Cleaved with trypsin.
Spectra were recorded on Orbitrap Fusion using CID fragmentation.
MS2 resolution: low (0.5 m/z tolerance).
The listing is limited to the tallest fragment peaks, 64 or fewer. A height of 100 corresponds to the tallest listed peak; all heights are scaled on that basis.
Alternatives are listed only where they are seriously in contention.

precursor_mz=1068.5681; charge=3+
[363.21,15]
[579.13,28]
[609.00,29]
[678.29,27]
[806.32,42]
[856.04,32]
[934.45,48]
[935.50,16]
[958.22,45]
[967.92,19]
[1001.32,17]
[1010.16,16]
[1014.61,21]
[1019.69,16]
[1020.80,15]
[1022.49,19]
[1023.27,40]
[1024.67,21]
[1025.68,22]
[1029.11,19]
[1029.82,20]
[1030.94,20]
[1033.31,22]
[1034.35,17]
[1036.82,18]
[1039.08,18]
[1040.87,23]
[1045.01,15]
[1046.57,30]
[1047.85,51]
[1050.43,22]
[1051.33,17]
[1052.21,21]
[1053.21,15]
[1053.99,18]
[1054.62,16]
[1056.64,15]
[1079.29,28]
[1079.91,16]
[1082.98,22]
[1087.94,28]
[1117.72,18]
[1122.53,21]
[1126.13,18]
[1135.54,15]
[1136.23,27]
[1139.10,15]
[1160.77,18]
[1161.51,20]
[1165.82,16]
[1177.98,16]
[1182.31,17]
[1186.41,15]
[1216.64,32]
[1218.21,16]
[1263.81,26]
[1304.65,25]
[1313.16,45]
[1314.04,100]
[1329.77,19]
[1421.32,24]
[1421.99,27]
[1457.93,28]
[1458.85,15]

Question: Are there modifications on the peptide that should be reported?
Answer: Yes, modified as follows: a TMT 6/10/11-plex tag on the N-terminus and acetylation on K12.

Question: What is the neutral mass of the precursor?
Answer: That works out to 3202.682 Da: (m/z − 1.00728) × 3.

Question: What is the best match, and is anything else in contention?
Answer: [+229.1629]-FLEQQNQVLQTK[+42.0106]WELLQQVDTSTR
Chance of being right: 99%

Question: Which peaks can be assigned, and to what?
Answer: y3 = 363.21, y5 = 579.13, y6 = 678.29, y7 = 806.32, b12-H2O++ = 856.04, y8 = 934.45, y8 M+1 = 935.50, b13++ = 958.22, b14++ = 1022.49, y9 = 1047.85, b15++ = 1079.29, b7 = 1117.72, b16++ = 1135.54, y10 = 1160.77, b8 = 1216.64, b18++ = 1263.81, b19++ = 1313.16, b9 = 1329.77, b21++ = 1421.32, b10 = 1457.93, b10 M+1 = 1458.85